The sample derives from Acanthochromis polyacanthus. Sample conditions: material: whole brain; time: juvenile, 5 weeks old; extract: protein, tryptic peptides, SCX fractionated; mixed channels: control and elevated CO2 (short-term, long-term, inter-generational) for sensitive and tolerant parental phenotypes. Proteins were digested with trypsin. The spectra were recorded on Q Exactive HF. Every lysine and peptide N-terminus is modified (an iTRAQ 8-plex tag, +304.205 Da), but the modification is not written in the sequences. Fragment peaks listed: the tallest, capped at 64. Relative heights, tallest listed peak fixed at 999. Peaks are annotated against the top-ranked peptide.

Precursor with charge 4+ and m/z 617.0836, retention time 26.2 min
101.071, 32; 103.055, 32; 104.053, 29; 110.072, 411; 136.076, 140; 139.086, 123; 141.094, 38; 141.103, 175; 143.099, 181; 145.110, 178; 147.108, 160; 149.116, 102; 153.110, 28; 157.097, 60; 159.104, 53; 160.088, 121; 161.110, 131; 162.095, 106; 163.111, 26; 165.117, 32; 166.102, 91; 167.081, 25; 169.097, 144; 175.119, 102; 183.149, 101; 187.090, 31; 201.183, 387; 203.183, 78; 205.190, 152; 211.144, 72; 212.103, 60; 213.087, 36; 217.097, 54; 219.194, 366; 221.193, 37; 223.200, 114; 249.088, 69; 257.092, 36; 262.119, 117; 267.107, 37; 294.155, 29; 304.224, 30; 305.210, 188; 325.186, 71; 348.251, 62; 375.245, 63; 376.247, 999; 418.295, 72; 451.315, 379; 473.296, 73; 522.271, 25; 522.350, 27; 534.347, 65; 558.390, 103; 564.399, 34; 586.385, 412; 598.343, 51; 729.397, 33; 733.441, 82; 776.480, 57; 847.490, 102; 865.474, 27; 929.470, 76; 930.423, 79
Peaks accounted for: 451.315 y1, 598.343 y2, 729.397 y3, 929.470 y5, 376.247 b1, 473.296 b2, 586.385 b3, 733.441 b4, 847.490 b5, 865.474 y5-CH4SO, 348.251 a1, 558.390 a3, 294.155 internal GVH, 325.186 internal PAVG, 104.053 immonium M, 110.072 immonium H, 305.210 whole tag
Interpretation: APIFNPAVGVHEAEMM(ox)K
How sure: moderate
Next best: APIFNPAVGVHEAEM(ox)MK (very weak)
Too few site-determining ions to place the modification firmly.
Taxon: Acanthochromis polyacanthus | Precursor neutral mass: 2464.305 Da